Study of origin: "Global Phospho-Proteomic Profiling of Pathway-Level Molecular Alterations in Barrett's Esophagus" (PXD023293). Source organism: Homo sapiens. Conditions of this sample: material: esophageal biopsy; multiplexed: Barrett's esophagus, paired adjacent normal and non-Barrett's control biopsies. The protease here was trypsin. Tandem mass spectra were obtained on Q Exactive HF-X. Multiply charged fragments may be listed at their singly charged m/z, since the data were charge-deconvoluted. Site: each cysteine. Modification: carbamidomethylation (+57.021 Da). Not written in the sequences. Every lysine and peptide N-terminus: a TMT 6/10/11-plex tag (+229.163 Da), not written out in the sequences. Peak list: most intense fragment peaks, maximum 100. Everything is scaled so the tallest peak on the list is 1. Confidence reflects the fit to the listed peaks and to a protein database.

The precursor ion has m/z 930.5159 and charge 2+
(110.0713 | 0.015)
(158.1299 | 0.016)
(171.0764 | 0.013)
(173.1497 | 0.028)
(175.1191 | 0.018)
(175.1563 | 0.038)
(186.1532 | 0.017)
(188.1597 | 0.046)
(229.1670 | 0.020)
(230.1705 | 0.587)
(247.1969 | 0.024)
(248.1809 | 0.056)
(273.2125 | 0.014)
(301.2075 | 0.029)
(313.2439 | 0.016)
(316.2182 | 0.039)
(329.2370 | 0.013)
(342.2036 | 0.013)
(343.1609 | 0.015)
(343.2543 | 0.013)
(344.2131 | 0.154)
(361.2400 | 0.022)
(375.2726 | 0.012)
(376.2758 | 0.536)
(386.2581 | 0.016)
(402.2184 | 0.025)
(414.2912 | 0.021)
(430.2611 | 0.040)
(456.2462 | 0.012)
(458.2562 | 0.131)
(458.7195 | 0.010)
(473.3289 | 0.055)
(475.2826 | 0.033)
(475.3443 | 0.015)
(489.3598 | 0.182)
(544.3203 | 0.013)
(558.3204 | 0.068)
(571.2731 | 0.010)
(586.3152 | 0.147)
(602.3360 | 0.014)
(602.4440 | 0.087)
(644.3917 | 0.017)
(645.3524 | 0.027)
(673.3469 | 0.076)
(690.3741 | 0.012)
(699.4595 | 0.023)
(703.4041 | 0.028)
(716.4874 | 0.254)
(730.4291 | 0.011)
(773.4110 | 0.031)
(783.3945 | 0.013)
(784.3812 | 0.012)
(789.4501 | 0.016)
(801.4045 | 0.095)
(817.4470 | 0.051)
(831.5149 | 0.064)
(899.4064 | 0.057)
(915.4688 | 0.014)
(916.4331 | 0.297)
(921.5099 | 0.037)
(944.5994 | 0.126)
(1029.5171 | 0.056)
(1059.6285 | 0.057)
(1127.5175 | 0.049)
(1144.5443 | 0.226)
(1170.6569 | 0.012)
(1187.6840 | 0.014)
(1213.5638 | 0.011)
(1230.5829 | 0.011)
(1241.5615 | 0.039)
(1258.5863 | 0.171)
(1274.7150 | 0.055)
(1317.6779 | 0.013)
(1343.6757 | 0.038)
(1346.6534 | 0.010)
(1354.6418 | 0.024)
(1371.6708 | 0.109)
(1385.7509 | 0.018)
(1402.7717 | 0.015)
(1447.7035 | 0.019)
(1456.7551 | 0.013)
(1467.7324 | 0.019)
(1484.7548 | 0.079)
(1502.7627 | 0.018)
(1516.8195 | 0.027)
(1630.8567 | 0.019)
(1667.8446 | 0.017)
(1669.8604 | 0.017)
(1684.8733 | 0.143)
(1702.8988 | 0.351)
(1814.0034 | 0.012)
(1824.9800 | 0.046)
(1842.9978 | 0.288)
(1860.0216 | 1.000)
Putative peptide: NNQSQDLDNLIK
Certainty: 99%
Close rivals: n/a
PTMs: only the fixed ones | Molecular formula: C73[13C]8H136N20[15N]2O27 | Calculated mass: 1859.0154 Da | Precursor error: +1.0 ppm | Protein: Sciellin (SCEL, O95171) | Protein positions: 521-532 | Observed mass: 1859.017 Da | Residues the ladder does not order: none
Peak identities: cleaved tag 230.1705; a(1) 316.2182; internal-LDN 343.1609; b(1) 344.2131; y(1) 376.2758; a(2) 430.2611; internal-LDNL 456.2462; b(2) 458.2562; y(2) 489.3598; a(3) 558.3204; b(3) 586.3152; y(3) 602.4440; a(4) 645.3524; b(4) 673.3469; y(4)-NH3 699.4595; y(4) 716.4874; a(5) 773.4110; b(5)-H2O 783.3945; b(5)-NH3 784.3812; b(5) 801.4045; y(5) 831.5149; b(6)-NH3 899.4064; b(6) 916.4331; p-H2O(2+) 921.5099; y(6) 944.5994; b(7) 1029.5171; y(7) 1059.6285; b(8)-NH3 1127.5175; b(8) 1144.5443; y(8)-NH3 1170.6569; y(8) 1187.6840; b(9)-NH3 1241.5615; b(9) 1258.5863; y(9) 1274.7150; a(10) 1343.6757; b(10)-NH3 1354.6418; b(10) 1371.6708; y(10)-NH3 1385.7509; y(10) 1402.7717; a(11) 1456.7551; b(11)-NH3 1467.7324; b(11) 1484.7548; y(11) 1516.8195; p 1860.0216